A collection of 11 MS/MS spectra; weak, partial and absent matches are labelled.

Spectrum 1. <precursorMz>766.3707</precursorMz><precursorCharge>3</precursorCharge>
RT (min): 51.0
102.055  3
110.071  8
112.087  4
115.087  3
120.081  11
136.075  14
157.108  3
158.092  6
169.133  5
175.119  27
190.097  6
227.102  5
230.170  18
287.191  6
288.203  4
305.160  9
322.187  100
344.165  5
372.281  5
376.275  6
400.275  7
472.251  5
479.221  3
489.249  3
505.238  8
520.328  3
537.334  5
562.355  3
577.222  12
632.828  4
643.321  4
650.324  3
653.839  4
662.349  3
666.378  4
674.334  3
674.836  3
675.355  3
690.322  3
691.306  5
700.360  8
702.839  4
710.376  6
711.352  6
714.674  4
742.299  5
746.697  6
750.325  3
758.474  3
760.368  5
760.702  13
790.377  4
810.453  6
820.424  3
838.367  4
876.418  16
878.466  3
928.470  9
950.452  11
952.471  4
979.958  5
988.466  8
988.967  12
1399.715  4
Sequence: [+229.1629]-GLHEFDSLRDPEVNDFR with a sodium ion in place of a proton (+21.982 Da); the site is not settled
Estimated confidence: probable, 90%
Annotated peaks: 322.187 is y2, 175.119 is y1, 230.170 is tag ion, 876.418 is y7, 760.702 is p-NH3+++, 988.967 is b15++ M+1, 120.081 is immonium F, 950.452 is b6, 305.160 is y2-NH3, 988.466 is b15++, 110.071 is immonium H, 400.275 is b2, 287.191 is b1, 711.352 is b10++, 158.092 is y1-NH3, 537.334 is b3, 472.251 is internal SLRD, 979.958 is b15-NH3++, 760.368 is p-H2O+++, 372.281 is a2, 227.102 is internal PE, 702.839 is b10-NH3++, 666.378 is b4, 653.839 is b9++, 112.087 is immonium R-NH3, 674.836 is y11++ M+1, 102.055 is immonium E, 157.108 is y1-H2O, 650.324 is y5, 674.334 is y11++

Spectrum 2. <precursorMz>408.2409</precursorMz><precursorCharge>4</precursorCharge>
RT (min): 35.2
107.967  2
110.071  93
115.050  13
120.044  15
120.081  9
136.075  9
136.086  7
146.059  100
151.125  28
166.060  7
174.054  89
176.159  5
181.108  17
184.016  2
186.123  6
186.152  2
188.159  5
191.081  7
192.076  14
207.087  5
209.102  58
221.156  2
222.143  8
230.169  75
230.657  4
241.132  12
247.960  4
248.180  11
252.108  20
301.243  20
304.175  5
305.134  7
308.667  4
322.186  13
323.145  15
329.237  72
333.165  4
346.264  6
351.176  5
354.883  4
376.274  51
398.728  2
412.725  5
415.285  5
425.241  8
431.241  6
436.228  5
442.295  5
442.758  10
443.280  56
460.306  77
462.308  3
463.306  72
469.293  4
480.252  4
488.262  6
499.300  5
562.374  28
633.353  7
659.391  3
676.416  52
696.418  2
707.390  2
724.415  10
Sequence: [+229.1629]-VNW[+3.9949]LAHNVSK[+229.1629]
Estimated confidence: probable, 90%
Precursor error: -3.6 ppm
Stretches of unproven order: A5-H6
Annotated peaks: 110.071 is immonium H, 230.169 is tag ion, 329.237 is b1, 463.306 is y2, 443.280 is b2, 676.416 is y4, 376.274 is y1, 562.374 is y3, 301.243 is a1, 323.145 is internal AHN, 322.186 is internal LAH, 442.758 is y6++, 633.353 is b3, 415.285 is a2, 436.228 is internal LAHN, 499.300 is y7++, 351.176 is internal HNV, 659.391 is y4-NH3, 398.728 is y5-NH3++

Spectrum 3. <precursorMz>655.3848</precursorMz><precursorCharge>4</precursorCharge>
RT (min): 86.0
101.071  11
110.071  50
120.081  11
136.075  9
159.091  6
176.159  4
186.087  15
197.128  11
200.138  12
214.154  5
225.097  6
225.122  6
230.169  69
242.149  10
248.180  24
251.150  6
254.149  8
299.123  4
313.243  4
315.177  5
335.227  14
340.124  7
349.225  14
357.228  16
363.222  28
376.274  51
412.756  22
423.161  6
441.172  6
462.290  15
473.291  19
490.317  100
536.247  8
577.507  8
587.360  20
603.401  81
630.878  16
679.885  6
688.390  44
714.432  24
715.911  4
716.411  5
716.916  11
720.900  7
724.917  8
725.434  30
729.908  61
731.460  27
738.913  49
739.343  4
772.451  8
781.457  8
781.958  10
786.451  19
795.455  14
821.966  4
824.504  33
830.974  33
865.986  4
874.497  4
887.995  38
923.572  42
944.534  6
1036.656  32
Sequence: [+229.1629]-T[-18.0106]GLIEVVLHSDTIANIQLNK[+229.1629]
Estimated confidence: likely, 70%
Lower-ranked matches: [+229.1629]-TGLIE[-18.0106]VVLHSDTIANIQLNK[+229.1629], unlikely, 15%; none of these, unlikely, 15%
The doubt is over which residue is modified.
Annotated peaks under the best match: 490.317 is y2, 603.401 is y3, 230.169 is tag ion, 729.908 is b12-H2O++, 376.274 is y1, 110.071 is immonium H, 738.913 is b12++, 688.390 is b11++, 923.572 is b7, 887.995 is b15++, 824.504 is b6, 830.974 is b14++, 1036.656 is b8, 725.434 is b5, 731.460 is y4, 714.432 is y4-NH3, 587.360 is b9++, 786.451 is b13-H2O++, 473.291 is y2-NH3, 630.878 is b10++, 186.087 is internal AN, 795.455 is b13++, 101.071 is immonium Q, 242.149 is internal IQ, 340.124 is internal HSD, 251.150 is internal LH, 944.534 is b16++, 225.097 is internal HS, 441.172 is internal HSDT, 214.154 is internal IQ-CO, 821.966 is b14-H2O++

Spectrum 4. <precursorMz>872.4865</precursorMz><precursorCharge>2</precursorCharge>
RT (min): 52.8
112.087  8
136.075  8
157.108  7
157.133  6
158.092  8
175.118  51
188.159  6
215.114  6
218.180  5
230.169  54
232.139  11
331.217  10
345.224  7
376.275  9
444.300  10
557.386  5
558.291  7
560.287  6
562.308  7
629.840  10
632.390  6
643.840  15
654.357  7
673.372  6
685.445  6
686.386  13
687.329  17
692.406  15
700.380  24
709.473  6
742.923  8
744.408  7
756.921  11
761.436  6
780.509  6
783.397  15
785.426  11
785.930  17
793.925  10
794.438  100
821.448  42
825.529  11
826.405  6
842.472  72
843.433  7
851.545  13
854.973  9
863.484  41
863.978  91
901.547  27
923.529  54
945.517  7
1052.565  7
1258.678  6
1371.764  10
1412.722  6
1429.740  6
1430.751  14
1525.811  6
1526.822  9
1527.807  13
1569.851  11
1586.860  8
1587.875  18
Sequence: [+229.1629]-QK[+229.1629]ADEAYLIGR with a sodium ion in place of a proton (+21.982 Da); the site is not settled
Estimated confidence: probable, 90%
Annotated peaks: 863.978 is p-NH3++, 230.169 is tag ion, 923.529 is b4, 175.118 is y1, 821.448 is y7, 863.484 is p-H2O++, 700.380 is b8++, 785.930 is b10++ M+1, 643.840 is b7++, 692.406 is y6, 785.426 is b10++, 1569.851 is b10, 756.921 is b9++, 232.139 is y2, 112.087 is immonium R-NH3, 158.092 is y1-NH3, 136.075 is immonium Y, 157.108 is y1-H2O, 1052.565 is b5, 562.308 is b6++, 345.224 is y3, 215.114 is y2-NH3

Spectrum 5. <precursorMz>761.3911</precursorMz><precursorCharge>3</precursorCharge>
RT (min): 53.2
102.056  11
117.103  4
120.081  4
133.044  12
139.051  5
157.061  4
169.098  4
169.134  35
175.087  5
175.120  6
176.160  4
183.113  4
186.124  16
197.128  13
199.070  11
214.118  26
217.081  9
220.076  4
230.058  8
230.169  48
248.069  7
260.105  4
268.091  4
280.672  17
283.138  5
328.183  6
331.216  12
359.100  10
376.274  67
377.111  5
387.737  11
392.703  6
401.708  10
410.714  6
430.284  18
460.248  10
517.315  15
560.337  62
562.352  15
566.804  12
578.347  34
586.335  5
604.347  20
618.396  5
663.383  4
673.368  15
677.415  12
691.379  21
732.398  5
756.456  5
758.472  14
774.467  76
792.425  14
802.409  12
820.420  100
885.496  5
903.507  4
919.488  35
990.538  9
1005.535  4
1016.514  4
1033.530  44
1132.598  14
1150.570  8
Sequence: [+229.1629]-TVSSSEVNVC[+57.0215]SEPVW[+15.9949]K[+229.1629]
Estimated confidence: likely, 75%
Lower-ranked matches: none of these, unlikely, 25%
Annotated peaks: 820.420 is b6, 774.467 is y4, 376.274 is y1, 560.337 is y2-H2O, 230.169 is tag ion, 1033.530 is b8, 169.134 is internal PV-CO, 919.488 is b7, 578.347 is y2, 214.118 is internal VN, 691.379 is b5, 604.347 is b4, 430.284 is b2, 186.124 is internal VN-CO, 517.315 is b3, 673.368 is b5-H2O, 792.425 is a6, 1132.598 is b9, 197.128 is internal PV, 133.044 is immonium C(cam), 802.409 is b6-H2O, 331.216 is b1, 677.415 is y3, 102.056 is immonium E, 387.737 is y4++, 199.070 is internal SE-H2O, 359.100 is internal C[+57.0215]SE-H2O, 990.538 is y6, 217.081 is internal SE, 230.058 is internal C[+57.0215]S-H2O, 1150.570 is y7, 248.069 is internal C[+57.0215]S, 377.111 is internal C[+57.0215]SE, 756.456 is y4-H2O, 586.335 is b4-H2O, 885.496 is y5-H2O, 260.105 is internal VC[+57.0215], 663.383 is a5, 220.076 is internal C[+57.0215]S-CO, 903.507 is y5, 1005.535 is a8

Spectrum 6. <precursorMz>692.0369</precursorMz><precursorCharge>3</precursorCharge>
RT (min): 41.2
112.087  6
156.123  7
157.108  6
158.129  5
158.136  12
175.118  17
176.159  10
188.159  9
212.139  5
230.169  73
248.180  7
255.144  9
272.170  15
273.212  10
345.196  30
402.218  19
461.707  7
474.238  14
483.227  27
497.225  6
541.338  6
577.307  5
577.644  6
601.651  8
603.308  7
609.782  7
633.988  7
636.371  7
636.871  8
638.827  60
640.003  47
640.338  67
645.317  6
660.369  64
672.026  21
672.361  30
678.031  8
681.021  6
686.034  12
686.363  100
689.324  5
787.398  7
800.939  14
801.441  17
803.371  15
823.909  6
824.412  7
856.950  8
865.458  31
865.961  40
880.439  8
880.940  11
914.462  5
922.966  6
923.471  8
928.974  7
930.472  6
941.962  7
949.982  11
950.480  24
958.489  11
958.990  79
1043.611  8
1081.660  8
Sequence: unassigned

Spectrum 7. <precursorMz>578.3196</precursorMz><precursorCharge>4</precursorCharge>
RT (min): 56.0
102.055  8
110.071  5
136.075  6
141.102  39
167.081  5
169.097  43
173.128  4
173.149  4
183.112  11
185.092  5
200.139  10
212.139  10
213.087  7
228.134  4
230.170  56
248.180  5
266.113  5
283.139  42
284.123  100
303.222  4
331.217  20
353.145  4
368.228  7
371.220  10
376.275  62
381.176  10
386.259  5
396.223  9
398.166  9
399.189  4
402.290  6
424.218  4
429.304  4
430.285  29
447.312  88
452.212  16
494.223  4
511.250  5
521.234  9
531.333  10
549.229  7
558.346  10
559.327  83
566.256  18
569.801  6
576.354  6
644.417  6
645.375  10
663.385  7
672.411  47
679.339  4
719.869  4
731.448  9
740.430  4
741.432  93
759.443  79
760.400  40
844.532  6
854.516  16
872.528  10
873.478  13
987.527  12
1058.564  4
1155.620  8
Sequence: none found

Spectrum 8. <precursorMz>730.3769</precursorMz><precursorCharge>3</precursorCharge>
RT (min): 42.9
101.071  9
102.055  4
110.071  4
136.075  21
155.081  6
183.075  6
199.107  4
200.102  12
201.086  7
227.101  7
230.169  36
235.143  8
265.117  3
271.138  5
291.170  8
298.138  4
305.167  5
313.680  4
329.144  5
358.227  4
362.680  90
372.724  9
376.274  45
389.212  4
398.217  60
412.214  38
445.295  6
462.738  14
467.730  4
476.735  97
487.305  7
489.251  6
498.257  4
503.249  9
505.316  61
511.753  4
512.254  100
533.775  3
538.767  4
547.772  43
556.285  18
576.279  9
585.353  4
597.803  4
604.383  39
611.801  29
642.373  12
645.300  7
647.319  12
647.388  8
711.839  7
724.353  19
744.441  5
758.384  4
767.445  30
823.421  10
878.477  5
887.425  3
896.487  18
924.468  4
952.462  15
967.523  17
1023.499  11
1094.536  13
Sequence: [+229.1629]-GH[+57.0215]QDVEAAQAEYVEK[+229.1629]
Estimated confidence: likely, 70%
Lower-ranked matches: none of these, unlikely, 30%
Annotated peaks: 512.254 is b7++, 476.735 is b6++, 362.680 is b4++, 505.316 is y2, 376.274 is y1, 547.772 is b8++, 604.383 is y3, 412.214 is b5++, 230.169 is tag ion, 767.445 is y4, 611.801 is b9++, 136.075 is immonium Y, 724.353 is b4, 896.487 is y5, 967.523 is y6, 952.462 is b6, 1094.536 is b8, 200.102 is internal AQ, 647.319 is b10++, 1023.499 is b7, 823.421 is b5, 503.249 is b7-H2O++, 101.071 is immonium Q, 201.086 is internal EA, 711.839 is b11++, 487.305 is y2-H2O, 183.075 is internal EA-H2O, 271.138 is internal AAQ, 305.167 is b3++, 329.144 is internal QAE, 878.477 is y5-H2O, 467.730 is b6-H2O++, 538.767 is b8-H2O++, 102.055 is immonium E, 924.468 is a6, 110.071 is immonium H

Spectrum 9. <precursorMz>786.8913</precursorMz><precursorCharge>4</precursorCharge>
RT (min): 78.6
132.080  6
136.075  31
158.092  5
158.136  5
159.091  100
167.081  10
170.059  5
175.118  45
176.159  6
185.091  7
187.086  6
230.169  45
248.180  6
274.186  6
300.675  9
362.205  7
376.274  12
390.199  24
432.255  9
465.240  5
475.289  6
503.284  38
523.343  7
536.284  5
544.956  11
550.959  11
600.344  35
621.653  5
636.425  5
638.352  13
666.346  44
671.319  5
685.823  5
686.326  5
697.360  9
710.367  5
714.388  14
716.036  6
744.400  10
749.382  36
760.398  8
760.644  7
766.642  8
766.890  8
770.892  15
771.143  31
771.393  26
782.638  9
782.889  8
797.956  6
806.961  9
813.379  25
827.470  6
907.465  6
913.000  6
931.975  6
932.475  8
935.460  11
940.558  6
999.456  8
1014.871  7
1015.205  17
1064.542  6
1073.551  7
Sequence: [+229.1629]-C[+57.0215]LYM[+15.9949]WPSVPDEK[+229.1629]GELLNPAGTVR and a calcium ion in place of two protons (+37.947 Da), position not fixed by the fragments
Estimated confidence: probable, 90%
Annotated peaks: 159.091 is immonium W, 175.118 is y1, 230.169 is tag ion, 666.346 is b3, 503.284 is b2, 749.382 is b4-CH4SO, 600.344 is y6, 136.075 is immonium Y, 771.143 is p-CH4SO++++ M+1, 771.393 is p-CH4SO++++ M+2, 813.379 is b4, 390.199 is b1, 770.892 is p-CH4SO++++, 714.388 is y7, 638.352 is a3, 935.460 is b5-CH4SO, 167.081 is internal PS-H2O, 300.675 is y6++, 806.961 is y13++, 697.360 is y7-NH3, 782.638 is p-NH3++++, 432.255 is y4, 932.475 is y15++ M+1, 782.889 is p-NH3++++ M+1, 999.456 is b5, 362.205 is a1, 1073.551 is y18++, 185.091 is internal PS, 797.956 is y13-H2O++, 475.289 is a2, 931.975 is y15++, 274.186 is y2, 827.470 is y8, 1064.542 is y18-H2O++, 716.036 is y18+++, 940.558 is y9, 621.653 is y15+++, 158.092 is y1-NH3

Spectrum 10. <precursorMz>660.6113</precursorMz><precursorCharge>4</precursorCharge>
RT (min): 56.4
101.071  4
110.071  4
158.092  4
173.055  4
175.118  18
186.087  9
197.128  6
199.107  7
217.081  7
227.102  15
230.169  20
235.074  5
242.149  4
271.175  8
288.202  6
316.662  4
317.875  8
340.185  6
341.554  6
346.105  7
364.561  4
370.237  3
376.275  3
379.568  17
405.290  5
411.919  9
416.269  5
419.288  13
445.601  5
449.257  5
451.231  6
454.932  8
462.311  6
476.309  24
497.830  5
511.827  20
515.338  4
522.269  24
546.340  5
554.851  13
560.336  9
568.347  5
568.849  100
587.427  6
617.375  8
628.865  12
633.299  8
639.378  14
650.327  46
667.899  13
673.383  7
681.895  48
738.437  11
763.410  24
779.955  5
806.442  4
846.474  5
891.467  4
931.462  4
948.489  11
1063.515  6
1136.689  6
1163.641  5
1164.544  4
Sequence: [+229.1629]-K[+229.1629]IHNANPELTDGQIQAM[+31.9898]LR
Estimated confidence: probable, 90%
Precursor error: -4.0 ppm
Stretches of unproven order: I2-H3
Annotated peaks: 568.849 is b6++, 681.895 is b8++, 650.327 is y5, 476.309 is b4++, 763.410 is y6, 522.269 is y4, 230.169 is tag ion, 511.827 is b5++, 175.118 is y1, 379.568 is b6+++, 227.102 is internal PE, 419.288 is b3++, 738.437 is b9++, 948.489 is y8, 411.919 is b7+++, 186.087 is internal NA, 560.336 is b6-NH3++, 617.375 is b7++, 633.299 is y5-NH3, 317.875 is b4+++, 454.932 is b8+++, 271.175 is y2-NH3, 199.107 is internal PE-CO, 673.383 is b8-NH3++, 217.081 is internal TD, 1063.515 is y9, 1136.689 is b6, 587.427 is b1, 451.231 is y3, 341.554 is b5+++, 340.185 is internal PEL, 288.202 is y2, 779.955 is b10-H2O++, 846.474 is b11++, 235.074 is internal AM[+31.9898], 891.467 is y7, 158.092 is y1-NH3, 101.071 is immonium Q, 931.462 is y8-NH3, 242.149 is internal QI, 173.055 is internal DG, 110.071 is immonium H

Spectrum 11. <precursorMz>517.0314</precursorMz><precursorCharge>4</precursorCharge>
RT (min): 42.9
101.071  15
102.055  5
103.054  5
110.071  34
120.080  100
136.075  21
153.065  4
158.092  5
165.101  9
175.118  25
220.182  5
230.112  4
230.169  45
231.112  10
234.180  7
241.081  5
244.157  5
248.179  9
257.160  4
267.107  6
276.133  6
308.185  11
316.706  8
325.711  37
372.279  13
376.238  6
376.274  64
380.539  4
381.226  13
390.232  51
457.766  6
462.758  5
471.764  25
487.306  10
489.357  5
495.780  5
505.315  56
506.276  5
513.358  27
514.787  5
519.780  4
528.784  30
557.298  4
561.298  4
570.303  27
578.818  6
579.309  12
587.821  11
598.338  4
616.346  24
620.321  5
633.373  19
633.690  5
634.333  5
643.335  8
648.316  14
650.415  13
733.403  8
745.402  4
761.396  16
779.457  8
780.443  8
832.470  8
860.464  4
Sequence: [+229.1629]-K[+42.0106]LHEYNTQFQEK[+229.1629]
Estimated confidence: probable, 85%
Lower-ranked matches: none of these, unlikely, 15%
Precursor error: -3.9 ppm
Stretches of unproven order: K1-L2
Annotated peaks: 120.080 is immonium F, 376.274 is y1, 505.315 is y2, 390.232 is b4++, 230.169 is tag ion, 325.711 is b3++, 110.071 is immonium H, 528.784 is b6++, 570.303 is b7-H2O++, 513.358 is b2, 471.764 is b5++, 616.346 is y3-NH3, 136.075 is immonium Y, 633.373 is y3, 101.071 is immonium Q, 372.279 is a1, 381.226 is b4-H2O++, 650.415 is b3, 579.309 is b7++, 308.185 is y3-H2O++, 487.306 is y2-H2O, 248.179 is b2-H2O++, 779.457 is b4, 316.706 is b3-H2O++, 643.335 is b8++, 780.443 is y4, 276.133 is internal QF, 267.107 is internal HE, 634.333 is b8-H2O++, 244.157 is y2-H2O++, 102.055 is immonium E, 462.758 is b5-H2O++, 519.780 is b6-H2O++, 230.112 is internal TQ

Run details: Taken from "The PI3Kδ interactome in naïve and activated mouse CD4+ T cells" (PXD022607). The sample was sourced from Mus musculus. The sample: material: CD4+ T cell blasts; extract: streptavidin affinity purification; mixed: p110δ-AviTag vs control pull-down, unstimulated vs TCR-stimulated. The enzyme used for digestion was trypsin. Peptides were fragmented with HCD and the spectra were recorded on Q Exactive Plus.